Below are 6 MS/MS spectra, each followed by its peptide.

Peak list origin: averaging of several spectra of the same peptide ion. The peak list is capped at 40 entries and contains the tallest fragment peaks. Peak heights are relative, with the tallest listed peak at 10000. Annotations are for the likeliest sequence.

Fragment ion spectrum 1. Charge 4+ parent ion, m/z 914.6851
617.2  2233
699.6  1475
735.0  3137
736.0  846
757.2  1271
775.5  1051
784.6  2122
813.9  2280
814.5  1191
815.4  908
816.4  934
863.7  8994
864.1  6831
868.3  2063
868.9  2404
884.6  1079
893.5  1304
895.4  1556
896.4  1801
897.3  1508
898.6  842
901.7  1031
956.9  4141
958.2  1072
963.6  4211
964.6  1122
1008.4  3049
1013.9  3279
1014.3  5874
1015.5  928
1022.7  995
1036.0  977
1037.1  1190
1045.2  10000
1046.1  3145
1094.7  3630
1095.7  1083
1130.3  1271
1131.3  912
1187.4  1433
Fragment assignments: 813.9 -> y14 2+ | 863.7 -> y15 2+ | 963.6 -> y17 2+ | 1045.2 -> y18 2+ | 1094.7 -> y19 2+ | 1187.4 -> y21 2+ | 1013.9 -> y27 3+ | 617.2 -> b6 | 956.9 -> b18-H2O 2+ | 699.6 -> y12 2+ or b13 2+ | 1130.3 -> y20 2+ or b21 2+
Leading candidate: VTDDDAPNTPAWNAVYTVVNDPDHQFTVITDPK (confidence 90%)

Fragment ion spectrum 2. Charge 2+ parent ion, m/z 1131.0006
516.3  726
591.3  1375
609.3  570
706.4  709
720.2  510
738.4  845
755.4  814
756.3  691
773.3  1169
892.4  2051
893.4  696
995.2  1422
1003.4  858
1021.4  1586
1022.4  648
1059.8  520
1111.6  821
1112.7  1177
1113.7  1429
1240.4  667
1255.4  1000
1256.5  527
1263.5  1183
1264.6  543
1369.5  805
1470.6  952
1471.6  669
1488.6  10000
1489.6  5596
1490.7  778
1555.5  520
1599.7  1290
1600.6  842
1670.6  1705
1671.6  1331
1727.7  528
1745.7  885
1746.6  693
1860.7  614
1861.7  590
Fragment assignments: 591.3 -> y5 | 706.4 -> y6 | 892.4 -> y8 | 1021.4 -> y9 | 1263.5 -> y11 | 1488.6 -> y13 | 1745.7 -> y15 | 1860.7 -> y16 | 995.2 -> y17 2+ | 516.3 -> b4 | 773.3 -> b6 | 1111.6 -> b9 | 1240.4 -> b10 | 1369.5 -> b11 | 1555.5 -> b13 | 1670.6 -> b14 | 1003.4 -> y9-H2O | 1470.6 -> y13-H2O | 1599.7 -> y14-NH3 | 1727.7 -> y15-H2O | 755.4 -> b6-H2O | 893.4 -> y8 iso1 | 1022.4 -> y9 iso1 | 1264.6 -> y11 iso1 | 1489.6 -> y13 iso1 | 1600.6 -> y14-NH3 iso1 | 1671.6 -> b14 iso1 | 1746.6 -> y15 iso1 | 1861.7 -> y16 iso1
Leading candidate: (ac)-TEKDEQPQLEEGEDELDSK (confidence 99%)

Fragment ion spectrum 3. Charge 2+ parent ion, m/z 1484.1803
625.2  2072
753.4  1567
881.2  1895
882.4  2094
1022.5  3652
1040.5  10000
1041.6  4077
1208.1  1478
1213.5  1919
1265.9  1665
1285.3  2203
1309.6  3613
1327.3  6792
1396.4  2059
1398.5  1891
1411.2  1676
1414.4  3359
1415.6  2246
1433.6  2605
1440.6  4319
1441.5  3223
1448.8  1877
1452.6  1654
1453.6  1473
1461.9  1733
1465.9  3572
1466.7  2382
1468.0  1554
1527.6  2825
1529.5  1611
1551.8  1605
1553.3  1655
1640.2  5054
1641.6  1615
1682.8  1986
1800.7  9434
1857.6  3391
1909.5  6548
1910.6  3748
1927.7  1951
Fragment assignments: 882.4 -> y7 | 1040.5 -> y9 | 1327.3 -> y12 | 1440.6 -> y13 | 1682.8 -> y15 | 881.2 -> b8 | 1285.3 -> b11 | 1414.4 -> b12 | 1527.6 -> b13 | 1927.7 -> b17 | 1396.4 -> b12-H2O | 625.2 -> y5 or b6 | 753.4 -> y6 or b7 | 1041.6 -> y9 iso1 | 1415.6 -> b12 iso1 | 1441.5 -> y13 iso1
Leading candidate: Q(pyro)VEVDAQQC(cam)MLEILDTAGTEQFTAMR (confidence 90%)

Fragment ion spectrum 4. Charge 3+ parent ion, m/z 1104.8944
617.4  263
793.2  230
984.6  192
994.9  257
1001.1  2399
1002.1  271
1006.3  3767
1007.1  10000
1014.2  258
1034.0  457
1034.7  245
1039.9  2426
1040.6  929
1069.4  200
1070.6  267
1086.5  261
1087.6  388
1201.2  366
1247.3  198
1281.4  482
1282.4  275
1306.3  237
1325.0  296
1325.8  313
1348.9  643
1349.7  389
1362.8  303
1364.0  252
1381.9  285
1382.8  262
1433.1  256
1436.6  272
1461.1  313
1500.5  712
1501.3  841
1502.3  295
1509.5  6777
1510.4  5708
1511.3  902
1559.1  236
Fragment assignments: 617.4 -> y5 | 984.6 -> y8 | 1281.4 -> y22 2+ | 1325.0 -> y23 2+ | 1381.9 -> y24 2+ | 1509.5 -> y27 2+ | 1559.1 -> y28 2+ | 1039.9 -> y28 3+ | 1014.2 -> b19 2+ | 1348.9 -> b25 2+ | 1501.3 -> b28-H2O 2+
Leading candidate: PVVPGTNSPINSLHEAHEFSNTYGFPIIFK (confidence 90%)

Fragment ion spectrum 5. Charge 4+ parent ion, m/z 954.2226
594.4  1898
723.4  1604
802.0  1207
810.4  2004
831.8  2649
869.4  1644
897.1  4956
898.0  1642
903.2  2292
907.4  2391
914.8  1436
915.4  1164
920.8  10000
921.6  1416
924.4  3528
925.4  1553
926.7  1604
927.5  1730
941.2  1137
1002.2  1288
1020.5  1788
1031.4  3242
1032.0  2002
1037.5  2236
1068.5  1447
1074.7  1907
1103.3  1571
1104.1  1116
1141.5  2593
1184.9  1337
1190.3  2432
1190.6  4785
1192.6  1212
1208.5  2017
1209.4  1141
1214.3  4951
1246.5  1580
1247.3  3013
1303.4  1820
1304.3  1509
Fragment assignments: 594.4 -> y5 | 723.4 -> y6 | 810.4 -> y7 | 924.4 -> y8 | 1037.5 -> y9 | 897.1 -> y17 2+ | 1246.5 -> b23 2+ | 1303.4 -> b24 2+ | 869.4 -> b24 3+ | 1031.4 -> b29 3+ | 1141.5 -> b32 3+ | 1190.6 -> b33 3+ | 1214.3 -> b34 3+ | 907.4 -> y8-NH3 | 1020.5 -> y9-NH3 | 1192.6 -> y11-NH3 | 925.4 -> y8 iso1
Leading candidate: SHVVTMLDNFPTNLHPMSQLSAAITALNSESNFAR (confidence 90%)

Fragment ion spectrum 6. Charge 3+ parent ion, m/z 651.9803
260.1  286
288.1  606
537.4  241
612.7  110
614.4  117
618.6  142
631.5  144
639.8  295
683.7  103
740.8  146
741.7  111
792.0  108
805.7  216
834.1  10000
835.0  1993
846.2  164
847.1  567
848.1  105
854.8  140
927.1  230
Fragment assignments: 805.7 -> y13 2+ | 537.4 -> y13 3+ | 834.1 -> y14 2+ | 927.1 -> y15 2+ | 288.1 -> b2 | 260.1 -> a2
Leading candidate: TWGEDTLMEYLENPKK (confidence 90%)

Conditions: Sample source (organism): Rattus norvegicus. Fragmented using CID. MS2 resolution: low (0.5 m/z tolerance).